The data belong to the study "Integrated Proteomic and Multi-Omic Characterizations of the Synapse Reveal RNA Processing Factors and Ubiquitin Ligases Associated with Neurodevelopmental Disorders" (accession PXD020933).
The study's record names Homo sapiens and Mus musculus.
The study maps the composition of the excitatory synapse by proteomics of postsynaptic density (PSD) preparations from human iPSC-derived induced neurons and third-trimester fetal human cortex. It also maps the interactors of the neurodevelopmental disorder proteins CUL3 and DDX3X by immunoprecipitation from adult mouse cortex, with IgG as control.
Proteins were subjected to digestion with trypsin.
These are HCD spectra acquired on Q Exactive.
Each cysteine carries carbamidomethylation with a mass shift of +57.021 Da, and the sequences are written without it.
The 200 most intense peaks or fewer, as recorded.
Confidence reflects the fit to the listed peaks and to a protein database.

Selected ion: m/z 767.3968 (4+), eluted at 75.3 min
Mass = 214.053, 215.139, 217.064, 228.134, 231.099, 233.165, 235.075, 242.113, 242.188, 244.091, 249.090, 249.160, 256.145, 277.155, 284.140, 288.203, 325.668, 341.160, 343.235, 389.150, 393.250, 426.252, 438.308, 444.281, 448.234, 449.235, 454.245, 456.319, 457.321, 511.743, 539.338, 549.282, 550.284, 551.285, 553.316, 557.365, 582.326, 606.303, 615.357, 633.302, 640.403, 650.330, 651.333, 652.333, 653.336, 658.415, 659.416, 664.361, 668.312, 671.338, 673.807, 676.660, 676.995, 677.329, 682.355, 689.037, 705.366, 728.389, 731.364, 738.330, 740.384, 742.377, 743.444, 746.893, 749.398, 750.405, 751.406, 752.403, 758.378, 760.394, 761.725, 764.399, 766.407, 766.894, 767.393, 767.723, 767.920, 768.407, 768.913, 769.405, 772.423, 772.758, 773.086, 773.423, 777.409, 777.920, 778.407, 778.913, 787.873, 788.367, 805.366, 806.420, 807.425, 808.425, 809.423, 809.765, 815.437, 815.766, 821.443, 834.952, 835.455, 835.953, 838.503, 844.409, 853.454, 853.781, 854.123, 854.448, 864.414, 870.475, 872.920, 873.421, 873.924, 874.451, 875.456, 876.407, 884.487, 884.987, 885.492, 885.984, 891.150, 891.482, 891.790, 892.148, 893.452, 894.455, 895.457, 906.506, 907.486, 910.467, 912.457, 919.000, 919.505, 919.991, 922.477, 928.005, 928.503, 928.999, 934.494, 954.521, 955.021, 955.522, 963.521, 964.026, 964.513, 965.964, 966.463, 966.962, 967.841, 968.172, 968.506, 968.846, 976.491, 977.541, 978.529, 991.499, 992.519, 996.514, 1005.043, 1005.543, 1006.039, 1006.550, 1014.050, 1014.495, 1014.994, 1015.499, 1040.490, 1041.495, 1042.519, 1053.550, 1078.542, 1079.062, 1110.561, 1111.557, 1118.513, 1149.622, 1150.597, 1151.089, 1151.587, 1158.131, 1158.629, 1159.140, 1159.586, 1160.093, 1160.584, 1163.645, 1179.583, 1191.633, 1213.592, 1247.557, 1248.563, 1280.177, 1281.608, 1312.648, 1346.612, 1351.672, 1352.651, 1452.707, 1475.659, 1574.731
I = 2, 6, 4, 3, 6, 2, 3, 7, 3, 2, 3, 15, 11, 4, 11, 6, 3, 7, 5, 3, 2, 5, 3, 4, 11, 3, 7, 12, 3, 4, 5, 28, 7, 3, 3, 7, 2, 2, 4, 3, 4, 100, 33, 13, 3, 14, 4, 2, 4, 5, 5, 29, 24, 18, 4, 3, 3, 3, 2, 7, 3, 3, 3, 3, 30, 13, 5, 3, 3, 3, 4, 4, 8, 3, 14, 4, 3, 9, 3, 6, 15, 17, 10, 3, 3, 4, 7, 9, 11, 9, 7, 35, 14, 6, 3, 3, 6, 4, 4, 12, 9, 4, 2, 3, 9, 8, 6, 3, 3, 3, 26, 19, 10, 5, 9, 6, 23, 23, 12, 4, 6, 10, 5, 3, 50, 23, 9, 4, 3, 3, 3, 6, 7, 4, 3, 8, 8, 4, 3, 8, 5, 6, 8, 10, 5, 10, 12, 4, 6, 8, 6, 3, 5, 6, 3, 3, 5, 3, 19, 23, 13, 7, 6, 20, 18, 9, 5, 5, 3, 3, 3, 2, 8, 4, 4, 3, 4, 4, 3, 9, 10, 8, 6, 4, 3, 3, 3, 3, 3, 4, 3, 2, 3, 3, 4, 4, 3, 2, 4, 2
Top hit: TLKLTTPTYGDLNHLVSATM[+15.9949]SGVTTCLR, secure, 99%
Monoisotopic mass: 3065.5526 Da
Precursor error: +1.8 ppm
Neutral mass: 3065.558 Da
Peak labels: {"650.33": "y5", "893.45": "y8", "806.42": "y7", "651.33": "y5 M+1", "749.40": "y6", "549.28": "y4", "872.92": "y16-H2O 2+", "1005.54": "b19-H2O 2+ M+1", "884.99": "b16 2+ M+1", "884.49": "b16 2+", "894.46": "y8 M+1", "873.42": "y16-H2O 2+ M+1", "1005.04": "b19-H2O 2+", "658.42": "b6", "767.39": "precursor 4+", "807.43": "y7 M+1", "1006.04": "b19-H2O 2+ M+2", "750.41": "y6 M+1", "652.33": "y5 M+2", "456.32": "b4", "834.95": "b15 2+", "885.49": "b16 2+ M+2", "448.23": "y3", "873.92": "y16-H2O 2+ M+2", "964.03": "b18 2+ M+1", "895.46": "y8 M+2", "835.46": "b15 2+ M+1", "778.91": "b14 2+ M+1", "963.52": "b18 2+", "928.50": "b17 2+ M+1", "928.01": "b17 2+", "954.52": "b18-H2O 2+", "1006.55": "b19-H2O 2+ M+3", "557.37": "b5", "550.28": "y4 M+1", "919.51": "b17-H2O 2+ M+1", "778.41": "b14 2+", "808.43": "y7 M+2", "1014.05": "b19 2+", "215.14": "b2", "1159.59": "b22 2+", "955.52": "b18-H2O 2+ M+2", "288.20": "y2", "919.00": "b17-H2O 2+", "955.02": "b18-H2O 2+ M+1", "976.49": "y9-CH4SO", "1040.49": "y9", "343.24": "b3", "751.41": "y6 M+2", "1041.50": "y9 M+1", "640.40": "b6-H2O", "659.42": "b6 M+1", "444.28": "internal KLTT", "217.06": "internal M[+15.9949]S-H2O", "929.00": "b17 2+ M+2", "1160.09": "b22 2+ M+1", "835.95": "b15 2+ M+2", "511.74": "y9-H2O 2+", "752.40": "y6 M+3", "325.67": "y5 2+", "249.09": "internal TM[+15.9949]", "438.31": "b4-H2O", "633.30": "y5-NH3", "653.34": "y5 M+3", "551.29": "y4 M+2", "809.42": "y7 M+3", "457.32": "b4 M+1", "449.24": "y3 M+1", "235.08": "internal M[+15.9949]S", "228.13": "internal LN", "1191.63": "b11", "242.19": "internal LK", "838.50": "b8-H2O"}